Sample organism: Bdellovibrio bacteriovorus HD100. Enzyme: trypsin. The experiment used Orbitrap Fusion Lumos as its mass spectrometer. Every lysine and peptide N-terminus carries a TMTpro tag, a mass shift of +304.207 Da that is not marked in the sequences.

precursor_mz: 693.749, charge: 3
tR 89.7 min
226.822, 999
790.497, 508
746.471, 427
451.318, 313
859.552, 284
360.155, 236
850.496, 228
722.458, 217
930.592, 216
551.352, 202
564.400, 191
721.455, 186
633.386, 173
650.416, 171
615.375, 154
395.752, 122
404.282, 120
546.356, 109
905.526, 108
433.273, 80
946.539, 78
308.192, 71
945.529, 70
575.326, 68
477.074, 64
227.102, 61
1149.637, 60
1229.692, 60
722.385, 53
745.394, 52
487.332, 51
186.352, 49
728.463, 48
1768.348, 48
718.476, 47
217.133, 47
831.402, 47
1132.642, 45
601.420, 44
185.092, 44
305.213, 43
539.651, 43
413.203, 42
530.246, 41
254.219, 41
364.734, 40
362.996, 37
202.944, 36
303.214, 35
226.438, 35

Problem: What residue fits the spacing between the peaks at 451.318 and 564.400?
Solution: gap=113.082; residue=leucine or isoleucine (L/I); residue mass=113.084

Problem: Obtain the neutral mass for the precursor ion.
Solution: It is 2078.225 Da, since (m/z − 1.00728) × 3 gives that value.

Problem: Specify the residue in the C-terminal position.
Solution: Lysine, written K.

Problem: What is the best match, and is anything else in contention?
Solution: QLSLLAPFDPELK
Certainty: almost certain

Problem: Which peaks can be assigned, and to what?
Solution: 227.102 [internal PE] | 305.213 [tag ion] | 360.155 [internal PFD] | 395.752 [y4^2] | 433.273 [b1] | 451.318 [y1] | 546.356 [b2] | 564.400 [y2] | 575.326 [y7^2] | 615.375 [b3-18] | 633.386 [b3] | 718.476 [a4] | 728.463 [b4-18] | 746.471 [b4] | 790.497 [y4] | 859.552 [b5] | 905.526 [y5] | 930.592 [b6] | 1149.637 [y7]

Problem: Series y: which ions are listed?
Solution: y1, y2, y4, y5 and y7.

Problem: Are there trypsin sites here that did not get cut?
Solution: No.

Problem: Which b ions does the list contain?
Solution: b1, b2, b3, b4, b5 and b6.

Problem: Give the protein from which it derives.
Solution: ADP-heptose:LPS heptosyltransferase II (rfaF, Q6MMW9), residues 130 to 142.